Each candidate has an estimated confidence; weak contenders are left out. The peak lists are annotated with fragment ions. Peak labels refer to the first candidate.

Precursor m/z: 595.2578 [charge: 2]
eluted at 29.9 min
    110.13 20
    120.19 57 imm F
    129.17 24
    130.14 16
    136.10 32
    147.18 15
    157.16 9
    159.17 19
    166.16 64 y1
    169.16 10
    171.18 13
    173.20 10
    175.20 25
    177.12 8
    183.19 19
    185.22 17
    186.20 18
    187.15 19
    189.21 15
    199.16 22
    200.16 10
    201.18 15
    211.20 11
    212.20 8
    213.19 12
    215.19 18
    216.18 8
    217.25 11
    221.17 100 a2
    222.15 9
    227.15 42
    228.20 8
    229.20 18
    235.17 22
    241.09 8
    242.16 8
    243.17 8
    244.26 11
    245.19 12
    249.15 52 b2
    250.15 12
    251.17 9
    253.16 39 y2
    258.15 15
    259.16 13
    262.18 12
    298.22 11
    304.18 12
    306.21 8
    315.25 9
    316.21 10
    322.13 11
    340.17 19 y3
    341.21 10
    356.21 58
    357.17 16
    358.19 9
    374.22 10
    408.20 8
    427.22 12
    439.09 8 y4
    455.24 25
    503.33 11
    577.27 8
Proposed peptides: {"TFFPEEVSSM(ox)": "99%"}
Chemical formula: C53H76N10O19S
Theoretical neutral mass: 1188.5009 Da
Intensity explained: 29%
Bonds covered: 5 of 9
Neutral mass: 1188.501 Da
Order taken from the database: T1-F2, F3-E6

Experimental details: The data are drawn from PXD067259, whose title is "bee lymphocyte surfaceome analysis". The material is from Apis mellifera. Peptides were generated by digestion with trypsin. Measured on Orbitrap Exploris 240 (HCD). MS2 resolution: low (0.5 m/z tolerance).